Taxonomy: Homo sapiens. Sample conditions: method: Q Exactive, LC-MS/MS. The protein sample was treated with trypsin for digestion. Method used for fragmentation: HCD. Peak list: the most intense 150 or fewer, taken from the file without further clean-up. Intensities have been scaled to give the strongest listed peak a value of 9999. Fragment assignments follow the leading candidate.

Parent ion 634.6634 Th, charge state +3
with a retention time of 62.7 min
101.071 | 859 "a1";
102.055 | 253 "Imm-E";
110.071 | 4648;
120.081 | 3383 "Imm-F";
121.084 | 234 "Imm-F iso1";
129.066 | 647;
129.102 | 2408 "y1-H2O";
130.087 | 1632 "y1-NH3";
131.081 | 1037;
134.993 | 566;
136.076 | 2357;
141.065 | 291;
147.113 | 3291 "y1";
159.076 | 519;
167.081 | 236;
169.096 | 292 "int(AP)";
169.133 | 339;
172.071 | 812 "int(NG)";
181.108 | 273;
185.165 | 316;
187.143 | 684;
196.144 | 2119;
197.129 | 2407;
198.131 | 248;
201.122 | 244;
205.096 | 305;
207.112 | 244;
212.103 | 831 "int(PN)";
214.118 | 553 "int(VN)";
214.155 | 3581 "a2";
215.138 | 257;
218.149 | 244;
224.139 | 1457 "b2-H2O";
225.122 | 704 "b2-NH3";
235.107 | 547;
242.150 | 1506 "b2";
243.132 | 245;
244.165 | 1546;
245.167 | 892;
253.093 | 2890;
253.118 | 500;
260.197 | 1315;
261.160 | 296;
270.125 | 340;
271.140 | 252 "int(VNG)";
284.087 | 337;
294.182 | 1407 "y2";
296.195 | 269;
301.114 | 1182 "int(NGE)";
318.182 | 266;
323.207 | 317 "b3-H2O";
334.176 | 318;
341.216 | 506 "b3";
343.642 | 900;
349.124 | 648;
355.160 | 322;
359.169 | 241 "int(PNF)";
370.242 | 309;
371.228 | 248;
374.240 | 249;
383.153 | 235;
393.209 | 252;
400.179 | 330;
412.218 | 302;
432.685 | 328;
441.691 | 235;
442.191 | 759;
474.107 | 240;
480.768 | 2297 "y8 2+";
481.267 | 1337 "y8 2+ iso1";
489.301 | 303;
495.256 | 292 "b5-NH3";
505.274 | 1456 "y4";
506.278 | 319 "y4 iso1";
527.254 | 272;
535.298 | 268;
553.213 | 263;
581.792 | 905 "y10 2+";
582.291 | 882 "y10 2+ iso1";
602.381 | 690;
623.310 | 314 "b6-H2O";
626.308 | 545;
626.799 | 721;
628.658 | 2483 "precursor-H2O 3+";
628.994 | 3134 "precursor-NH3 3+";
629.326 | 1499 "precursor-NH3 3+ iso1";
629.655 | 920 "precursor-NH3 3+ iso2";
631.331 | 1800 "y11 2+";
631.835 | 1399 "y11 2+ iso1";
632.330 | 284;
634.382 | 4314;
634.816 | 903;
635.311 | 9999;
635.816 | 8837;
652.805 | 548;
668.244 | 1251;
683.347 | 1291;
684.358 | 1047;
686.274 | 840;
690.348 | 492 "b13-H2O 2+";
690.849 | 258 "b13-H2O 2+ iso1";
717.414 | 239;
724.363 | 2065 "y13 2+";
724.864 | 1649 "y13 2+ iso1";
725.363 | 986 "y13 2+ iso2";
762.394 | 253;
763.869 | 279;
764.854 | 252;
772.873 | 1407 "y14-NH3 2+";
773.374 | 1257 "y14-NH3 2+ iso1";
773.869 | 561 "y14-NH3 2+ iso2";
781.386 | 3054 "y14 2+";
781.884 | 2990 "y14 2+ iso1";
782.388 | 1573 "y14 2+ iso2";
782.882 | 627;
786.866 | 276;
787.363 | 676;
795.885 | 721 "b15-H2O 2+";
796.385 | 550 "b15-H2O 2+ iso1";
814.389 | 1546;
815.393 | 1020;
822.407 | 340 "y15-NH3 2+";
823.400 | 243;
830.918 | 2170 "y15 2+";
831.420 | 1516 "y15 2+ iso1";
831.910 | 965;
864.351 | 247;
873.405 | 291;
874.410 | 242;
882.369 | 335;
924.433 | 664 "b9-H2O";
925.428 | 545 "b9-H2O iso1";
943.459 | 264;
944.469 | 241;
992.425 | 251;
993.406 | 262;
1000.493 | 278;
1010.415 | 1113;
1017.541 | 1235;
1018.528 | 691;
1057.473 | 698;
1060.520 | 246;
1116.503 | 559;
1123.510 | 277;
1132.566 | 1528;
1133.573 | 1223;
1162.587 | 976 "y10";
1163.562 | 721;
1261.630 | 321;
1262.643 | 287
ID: QLVNGEVSDERVAPNFK
Confidence: high, 99%
Elemental formula: C82H132N24O28 | Explained intensity: 45% | Bond coverage: 9 of 16 | Species: Homo sapiens | Stretches of unproven order: Q1-L2, G5-E6, S8-D9, E10-A13, P14-N15